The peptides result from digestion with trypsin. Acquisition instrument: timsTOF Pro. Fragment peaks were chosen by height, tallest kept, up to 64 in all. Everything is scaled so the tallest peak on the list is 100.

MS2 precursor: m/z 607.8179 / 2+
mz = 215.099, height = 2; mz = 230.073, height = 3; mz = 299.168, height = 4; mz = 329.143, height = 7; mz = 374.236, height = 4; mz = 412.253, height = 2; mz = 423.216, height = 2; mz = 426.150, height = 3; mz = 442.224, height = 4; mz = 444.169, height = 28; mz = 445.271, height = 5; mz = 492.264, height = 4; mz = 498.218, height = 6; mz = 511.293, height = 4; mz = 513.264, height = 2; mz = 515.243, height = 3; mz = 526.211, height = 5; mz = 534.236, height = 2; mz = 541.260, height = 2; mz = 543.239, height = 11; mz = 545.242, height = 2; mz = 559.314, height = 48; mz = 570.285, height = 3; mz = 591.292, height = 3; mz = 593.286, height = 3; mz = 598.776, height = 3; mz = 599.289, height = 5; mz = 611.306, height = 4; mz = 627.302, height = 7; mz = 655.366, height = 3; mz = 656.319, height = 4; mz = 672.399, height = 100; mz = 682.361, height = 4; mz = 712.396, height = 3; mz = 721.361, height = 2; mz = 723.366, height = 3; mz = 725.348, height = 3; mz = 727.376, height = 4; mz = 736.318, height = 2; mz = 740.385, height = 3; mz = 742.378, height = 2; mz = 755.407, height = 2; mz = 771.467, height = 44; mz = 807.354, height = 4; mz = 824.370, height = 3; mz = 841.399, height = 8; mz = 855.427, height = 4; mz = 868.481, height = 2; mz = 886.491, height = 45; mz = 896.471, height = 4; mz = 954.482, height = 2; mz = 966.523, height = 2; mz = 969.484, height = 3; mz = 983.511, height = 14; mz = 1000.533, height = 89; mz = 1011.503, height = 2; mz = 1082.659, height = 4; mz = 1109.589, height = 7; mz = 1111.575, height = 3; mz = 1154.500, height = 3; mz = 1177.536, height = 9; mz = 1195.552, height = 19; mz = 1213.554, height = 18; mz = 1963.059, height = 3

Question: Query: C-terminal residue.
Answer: K, that is, lysine.

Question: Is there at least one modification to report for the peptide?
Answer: No, there is none to report.

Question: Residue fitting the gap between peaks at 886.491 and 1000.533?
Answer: Here the gap is 114.042, a match for asparagine (N) with its residue mass of 114.043.

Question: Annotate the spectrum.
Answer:
y3 +INK: 374.236
y4 +A: 445.271
y5 +N: 559.314
y6 +I: 672.399
y7 +V: 771.467
y8 +D: 886.491
y9 +N: 1000.533
b2 +DV: 215.099
b3 +N: 329.143
b4 +D: 444.169
b5 +V: 543.239
b6 +I: 656.319
b8 +NA: 841.399
b9 +I: 954.482
y6-NH3: 655.366
y8-H2O: 868.481
y9-NH3: 983.511
b5-NH3: 526.211
b8-NH3: 824.370
a5: 515.243
int. ND: 230.073
int. INA: 299.168
int. INAI: 412.253
int. NDVI: 442.224

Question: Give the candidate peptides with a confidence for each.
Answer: DVNDVINAINK - 99%

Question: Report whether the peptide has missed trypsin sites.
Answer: There are none.